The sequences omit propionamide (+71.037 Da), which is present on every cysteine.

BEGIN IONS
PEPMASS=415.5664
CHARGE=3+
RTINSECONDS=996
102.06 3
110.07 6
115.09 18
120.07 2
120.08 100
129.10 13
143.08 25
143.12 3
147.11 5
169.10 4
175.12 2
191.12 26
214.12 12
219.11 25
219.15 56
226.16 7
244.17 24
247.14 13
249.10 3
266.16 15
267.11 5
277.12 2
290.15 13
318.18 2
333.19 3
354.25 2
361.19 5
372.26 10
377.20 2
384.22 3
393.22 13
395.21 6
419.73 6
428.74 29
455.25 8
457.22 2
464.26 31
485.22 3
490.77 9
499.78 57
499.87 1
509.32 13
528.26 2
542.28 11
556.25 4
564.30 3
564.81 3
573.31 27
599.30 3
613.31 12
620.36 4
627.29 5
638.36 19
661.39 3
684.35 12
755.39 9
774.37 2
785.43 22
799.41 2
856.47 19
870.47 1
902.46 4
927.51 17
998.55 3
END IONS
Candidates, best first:
* VFAAAFEHKPK (99%)
Molecular formula: C60H89N15O14 | Monoisotopic mass: 1243.6713 Da | Error: +4.8 ppm | Bonds covered: 10 of 10 | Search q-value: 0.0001 | Neutral mass: 1243.677 Da | Residues the ladder does not order: none
Marked peaks: immonium E (102.06), immonium H (110.07), AA-CO internal (115.09), immonium F (120.08), y1-H2O (129.10), AA internal (143.08), y1 (147.11), FA-CO internal (191.12), AAA internal (214.12), FA internal (219.11), a2 (219.15), y2-H2O (226.16), y2 (244.17), b2 (247.14), EH-H2O internal (249.10), HK internal (266.16), EH internal (267.11), FE internal (277.12), FAA internal (290.15), b3 (318.18), y3-H2O (354.25), FAAA internal (361.19), y3 (372.26), EHK-H2O internal (377.20), y6-H2O++ (384.22), y6++ (393.22), EHK internal (395.21), y7-H2O++ (419.73), y7++ (428.74), y8-H2O++ (455.25), y8++ (464.26), AFEH internal (485.22), y9-H2O++ (490.77), y9++ (499.78), y4 (509.32), FEHK internal (542.28), y10-H2O++ (564.30), y10-H2O++ isotope (564.81), y10++ (573.31), y5-H2O (620.36), y5 (638.36), y6 (785.43), y7 (856.47), y8 (927.51), y9 (998.55)

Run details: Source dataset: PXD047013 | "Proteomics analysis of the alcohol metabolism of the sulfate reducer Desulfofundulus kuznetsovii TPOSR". The sample was taken from Desulfofundulus sp. TPOSR. Recorded for this sample: strain: TPOSR (DSM 110707); genome: GCF_011393055.1; material: cells; treatment: lactate (20 mM) as electron donor; time: mid-exponential phase. The protease here was trypsin. Fragmentation was carried out by HCD, with Orbitrap Exploris 480 as the instrument.